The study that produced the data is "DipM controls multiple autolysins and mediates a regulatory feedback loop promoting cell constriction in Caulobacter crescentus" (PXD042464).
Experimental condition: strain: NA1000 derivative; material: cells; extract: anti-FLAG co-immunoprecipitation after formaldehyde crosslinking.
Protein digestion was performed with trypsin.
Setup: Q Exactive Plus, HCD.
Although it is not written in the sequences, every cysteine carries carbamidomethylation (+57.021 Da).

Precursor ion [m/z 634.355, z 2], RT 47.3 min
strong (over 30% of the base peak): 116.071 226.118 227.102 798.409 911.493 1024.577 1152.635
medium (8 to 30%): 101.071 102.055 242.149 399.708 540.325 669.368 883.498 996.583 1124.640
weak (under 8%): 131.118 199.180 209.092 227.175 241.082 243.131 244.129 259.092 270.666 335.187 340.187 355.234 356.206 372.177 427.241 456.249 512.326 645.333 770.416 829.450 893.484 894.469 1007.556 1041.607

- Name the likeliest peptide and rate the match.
  #1 RAQALEELLQP (confident, 99%)

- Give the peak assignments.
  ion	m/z
imm. Q	101.071
imm. E	102.055
y1	116.071
int. LL-CO	199.180
y2-H2O	226.118
y2-NH3	227.102
int. LL	227.175
int. EE-H2O	241.082
int. LQ	242.149
y2	244.129
int. EE	259.092
b5^2	270.666
b6^2	335.187
y3-NH3	340.187
int. LLQ	355.234
b3	356.206
int. LEE	372.177
b7^2	399.708
b4	427.241
b8^2	456.249
a5	512.326
b5	540.325
b6	669.368
a7	770.416
b7	798.409
a8	883.498
b8-H2O	893.484
b8-NH3	894.469
b8	911.493
a9	996.583
b9-NH3	1007.556
b9	1024.577
a10	1124.640
b10	1152.635